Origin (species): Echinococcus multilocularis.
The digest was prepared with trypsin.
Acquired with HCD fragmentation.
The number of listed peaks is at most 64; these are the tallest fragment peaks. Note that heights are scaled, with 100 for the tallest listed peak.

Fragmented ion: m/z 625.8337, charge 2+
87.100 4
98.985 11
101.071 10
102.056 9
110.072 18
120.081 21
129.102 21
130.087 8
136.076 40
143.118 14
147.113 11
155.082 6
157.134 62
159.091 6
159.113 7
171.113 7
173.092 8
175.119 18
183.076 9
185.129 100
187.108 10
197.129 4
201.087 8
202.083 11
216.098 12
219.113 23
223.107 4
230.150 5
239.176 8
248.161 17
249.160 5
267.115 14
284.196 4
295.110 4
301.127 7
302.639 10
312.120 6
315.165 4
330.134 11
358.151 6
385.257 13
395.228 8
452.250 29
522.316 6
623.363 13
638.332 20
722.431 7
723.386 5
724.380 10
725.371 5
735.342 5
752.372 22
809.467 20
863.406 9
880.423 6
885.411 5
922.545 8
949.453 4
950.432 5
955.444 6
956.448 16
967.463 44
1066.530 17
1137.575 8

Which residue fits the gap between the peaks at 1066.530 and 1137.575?
Gap of 71.045 observed, consistent with residue mass 71.037 for alanine (A).

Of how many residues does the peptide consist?
11 residues long.

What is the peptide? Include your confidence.
IAVSQNWGFTK (99%)

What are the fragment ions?
immonium Q (101.071); immonium F (120.081); y1-H2O (129.102); y1-NH3 (130.087); internal AV-CO (143.118); y1 (147.113); a2 (157.134); immonium W (159.091); internal VS-CO (159.113); internal AV (171.113); b2 (185.129); internal VS (187.108); internal SQ (216.098); y2-H2O (230.150); y2 (248.161); b3 (284.196); internal NW (301.127); internal VSQ (315.165); internal NWG (358.151); y3 (395.228); y4 (452.250); y5 (638.332); y6-NH3 (735.342); y6 (752.372); y7-NH3 (863.406); y7 (880.423); y8-H2O (949.453); y8-NH3 (950.432); y8 (967.463); y9 (1066.530); y10 (1137.575)

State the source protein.
60S ribosomal protein L10 (EmuJ_000094300, A0A087VYA4), residues 165 to 175.